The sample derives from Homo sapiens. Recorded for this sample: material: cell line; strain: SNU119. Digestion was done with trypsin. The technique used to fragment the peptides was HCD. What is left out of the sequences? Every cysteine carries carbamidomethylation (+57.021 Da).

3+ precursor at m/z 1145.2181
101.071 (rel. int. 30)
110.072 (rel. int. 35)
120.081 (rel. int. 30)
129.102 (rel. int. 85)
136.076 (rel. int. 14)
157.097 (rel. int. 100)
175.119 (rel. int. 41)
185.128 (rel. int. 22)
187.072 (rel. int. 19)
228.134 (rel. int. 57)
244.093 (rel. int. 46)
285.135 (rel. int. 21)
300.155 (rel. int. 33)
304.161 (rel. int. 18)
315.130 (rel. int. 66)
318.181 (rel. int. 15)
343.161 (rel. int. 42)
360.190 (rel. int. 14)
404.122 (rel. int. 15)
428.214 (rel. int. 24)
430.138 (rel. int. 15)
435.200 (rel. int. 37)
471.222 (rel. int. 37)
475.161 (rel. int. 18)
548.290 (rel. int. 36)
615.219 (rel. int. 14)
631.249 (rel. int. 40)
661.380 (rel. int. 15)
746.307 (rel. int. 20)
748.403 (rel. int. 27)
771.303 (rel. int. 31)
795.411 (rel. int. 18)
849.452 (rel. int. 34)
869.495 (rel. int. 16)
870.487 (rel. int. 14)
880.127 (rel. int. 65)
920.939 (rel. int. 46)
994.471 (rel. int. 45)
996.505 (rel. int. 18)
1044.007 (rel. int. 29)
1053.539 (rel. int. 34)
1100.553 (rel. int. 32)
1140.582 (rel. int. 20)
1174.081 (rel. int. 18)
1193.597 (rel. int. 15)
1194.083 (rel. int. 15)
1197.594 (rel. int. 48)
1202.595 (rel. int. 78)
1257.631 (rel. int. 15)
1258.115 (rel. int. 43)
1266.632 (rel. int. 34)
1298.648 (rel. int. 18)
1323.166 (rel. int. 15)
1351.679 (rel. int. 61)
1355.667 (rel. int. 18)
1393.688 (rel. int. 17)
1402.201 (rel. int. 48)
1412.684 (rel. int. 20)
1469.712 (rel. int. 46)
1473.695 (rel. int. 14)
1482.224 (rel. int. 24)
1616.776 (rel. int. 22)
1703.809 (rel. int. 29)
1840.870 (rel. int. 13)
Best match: (carb)-LADQCTGLQGFLVFHSFGGGTGSGFTSLLMER
Estimated probability: 99%
Not ruled out: none
Modified residues: carbamylation on the N-terminus | Elemental formula: C151H229N41O47S2 | Theoretical neutral mass: 3432.6231 Da | Mass error: +2.7 ppm | Explained intensity: 86% | Bond coverage: 30 of 31 | Residues whose order the peaks leave open: G24-F25
Marked peaks: 101.071 is imm Q | 110.072 is imm H | 120.081 is imm F | 129.102 is a1 | 157.097 is b1 | 175.119 is y1 | 187.072 is AD internal | 228.134 is b2 | 244.093 is DQ internal | 285.135 is FH internal | 304.161 is y2 | 315.130 is ADQ internal | 318.181 is GFL internal | 343.161 is b3 | 404.122 is DQC internal | 435.200 is y3 | 471.222 is b4 | 475.161 is ADQC internal | 548.290 is y4 | 631.249 is b5 | 661.380 is y5 | 748.403 is y6 | 771.303 is b7-18 | 849.452 is y7 | 920.939 is y18^2 | 994.471 is y19^2 | 1044.007 is y20^2 | 1053.539 is y9 | 1100.553 is y21^2 | 1140.582 is y10 | 1174.081 is y22^2 | 1193.597 is y23-18^2 | 1194.083 is y23-17^2 | 1197.594 is y11 | 1202.595 is y23^2 | 1257.631 is y24-18^2 | 1258.115 is y24-17^2 | 1266.632 is y24^2 | 1298.648 is y12 | 1323.166 is y25^2 | 1351.679 is y26^2 | 1355.667 is y13 | 1393.688 is y27-17^2 | 1402.201 is y27^2 | 1412.684 is y14 | 1469.712 is y15 | 1473.695 is y28-17^2 | 1482.224 is y28^2 | 1616.776 is y16 | 1703.809 is y17 | 1840.870 is y18